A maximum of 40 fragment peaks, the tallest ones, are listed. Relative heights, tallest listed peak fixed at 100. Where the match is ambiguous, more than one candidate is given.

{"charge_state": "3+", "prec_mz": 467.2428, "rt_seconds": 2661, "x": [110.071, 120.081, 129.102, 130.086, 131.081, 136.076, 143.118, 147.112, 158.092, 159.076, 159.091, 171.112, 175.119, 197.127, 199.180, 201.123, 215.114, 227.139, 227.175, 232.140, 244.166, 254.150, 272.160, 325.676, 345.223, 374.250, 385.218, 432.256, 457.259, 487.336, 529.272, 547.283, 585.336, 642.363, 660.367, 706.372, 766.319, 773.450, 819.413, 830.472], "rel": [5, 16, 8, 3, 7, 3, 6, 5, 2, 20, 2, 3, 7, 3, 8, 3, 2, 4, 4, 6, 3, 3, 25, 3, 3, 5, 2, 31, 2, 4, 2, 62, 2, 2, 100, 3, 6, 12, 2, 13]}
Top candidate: SMRFEDFLARK [high]
Elemental formula: C62H98N18O17S
Calculated mass: 1398.7078 Da
Intensity explained: 12%
Bond coverage: 4 of 10
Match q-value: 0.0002
Order not shown by the fragments: S1-D6, A9-R10
Interpreted peaks: 120.08 F immonium, 129.10 y1-H2O, 130.09 y1-NH3, 147.11 y1, 374.25 y3, 487.34 y4, 766.32 b6

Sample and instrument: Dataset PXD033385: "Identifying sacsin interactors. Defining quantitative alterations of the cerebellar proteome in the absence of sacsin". The study's record names Homo sapiens and Mus musculus. Sample details: strain: C57BL/6; material: cerebellum; genotype: wild type; extract: whole tissue lysate (8 M urea); method: Orbitrap Exploris 480. Digestion of the proteins employed trypsin. Peptide fragmentation: HCD.